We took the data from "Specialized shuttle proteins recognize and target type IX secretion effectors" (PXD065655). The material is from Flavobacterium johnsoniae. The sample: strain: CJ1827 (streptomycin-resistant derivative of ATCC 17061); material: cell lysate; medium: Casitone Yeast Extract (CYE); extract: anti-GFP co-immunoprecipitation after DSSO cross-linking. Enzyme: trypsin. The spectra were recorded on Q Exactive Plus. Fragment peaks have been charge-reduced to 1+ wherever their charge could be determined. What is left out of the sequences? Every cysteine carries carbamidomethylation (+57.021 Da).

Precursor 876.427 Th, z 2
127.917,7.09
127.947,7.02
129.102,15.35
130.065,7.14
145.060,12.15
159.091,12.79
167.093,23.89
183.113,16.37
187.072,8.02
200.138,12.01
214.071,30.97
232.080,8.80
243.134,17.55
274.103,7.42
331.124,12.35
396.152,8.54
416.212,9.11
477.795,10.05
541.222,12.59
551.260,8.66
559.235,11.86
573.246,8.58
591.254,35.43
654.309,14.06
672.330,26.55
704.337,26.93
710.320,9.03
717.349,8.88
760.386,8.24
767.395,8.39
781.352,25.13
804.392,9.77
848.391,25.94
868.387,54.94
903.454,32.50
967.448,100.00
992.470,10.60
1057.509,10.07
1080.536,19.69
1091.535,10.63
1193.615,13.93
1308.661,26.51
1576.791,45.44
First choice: SGEGLDLIVSASGTGNM[Oxidation]K
Confidence: probable
PTMs: oxidation on M17; Molecular formula: C71H122N20O29S; Calculated monoisotopic mass: 1750.8407 Da; Bonds covered: 10 of 17; Order not fixed by the main ion series: S1-G2, S12-K18
Annotated peaks: 129.10 is y1-H2O, 145.06 is b2, 187.07 is GE internal, 274.10 is b3, 331.12 is b4, 541.22 is b6-H2O, 559.24 is b6, 654.31 is b7-H2O, 710.32 is y7, 717.35 is y8-CH4SO, 767.40 is b8-H2O, 781.35 is y8, 804.39 is y16++, 868.39 is y9, 903.45 is y10-CH4SO, 967.45 is y10, 1080.54 is y11, 1193.62 is y12, 1308.66 is y13